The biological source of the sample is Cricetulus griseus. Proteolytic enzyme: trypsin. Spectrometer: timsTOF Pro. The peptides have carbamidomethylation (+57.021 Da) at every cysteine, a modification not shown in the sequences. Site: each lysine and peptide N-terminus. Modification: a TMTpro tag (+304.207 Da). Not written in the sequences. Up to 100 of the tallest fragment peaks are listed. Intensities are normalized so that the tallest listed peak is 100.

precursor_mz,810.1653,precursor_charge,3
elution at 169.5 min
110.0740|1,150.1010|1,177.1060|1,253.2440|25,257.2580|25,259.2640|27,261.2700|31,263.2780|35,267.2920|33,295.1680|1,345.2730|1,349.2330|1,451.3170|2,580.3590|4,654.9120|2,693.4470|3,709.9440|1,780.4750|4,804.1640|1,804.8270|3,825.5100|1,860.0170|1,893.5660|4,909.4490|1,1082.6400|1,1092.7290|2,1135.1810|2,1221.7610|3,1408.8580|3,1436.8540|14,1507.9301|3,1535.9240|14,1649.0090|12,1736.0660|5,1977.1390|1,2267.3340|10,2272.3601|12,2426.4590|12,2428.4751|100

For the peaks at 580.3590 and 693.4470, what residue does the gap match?
Taking the difference yields 113.0880, in agreement with leucine or isoleucine (L/I), residue mass 113.0841.

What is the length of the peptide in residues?
13 amino acid residues.

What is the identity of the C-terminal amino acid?
K (lysine).

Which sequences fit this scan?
{"LKELESQVLSLEK": "almost certain"}

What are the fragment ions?
ion	m/z
y1	451.3170
y2	580.3590
y3	693.4470
y4	780.4750
y5	893.5660
b4	1092.7290
b5	1221.7610
b6^2+	654.9120
b7	1436.8540
b8	1535.9240
b9	1649.0090
b10	1736.0660
b10-NH3^2+	860.0170
a7	1408.8580
a8	1507.9301
precursor-H2O^3+	804.1640
precursor	2428.4751